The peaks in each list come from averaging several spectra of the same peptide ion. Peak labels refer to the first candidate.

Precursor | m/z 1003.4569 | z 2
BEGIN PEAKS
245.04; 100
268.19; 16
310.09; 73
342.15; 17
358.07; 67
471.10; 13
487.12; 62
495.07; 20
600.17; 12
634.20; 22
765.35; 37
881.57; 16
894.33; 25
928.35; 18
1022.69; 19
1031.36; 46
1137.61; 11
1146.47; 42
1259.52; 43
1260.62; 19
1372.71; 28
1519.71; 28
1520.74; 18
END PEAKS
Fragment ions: y2 = 310.09 | y5 = 765.35 | y6 = 894.33 | y7 = 1031.36 | y8 = 1146.47 | y9 = 1259.52 | y10 = 1372.71 | y11 = 1519.71 | y13++ = 881.57 | b2 = 245.04 | b3 = 358.07 | b4 = 487.12 | b5 = 634.20 | y9 iso1 = 1260.62 | y11 iso1 = 1520.74
Best candidate: DELEFLLDHEYYEYK (prob. 0.99)
Chemical formula: C94H128N18O31 | Calculated mass: 2004.8993 Da | Share of listed intensity explained: 83% | Bond coverage: 10 of 14

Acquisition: The analysed material came from Zea mays. The method of fragmentation was HCD. Fragment m/z values are accurate only to about 0.5.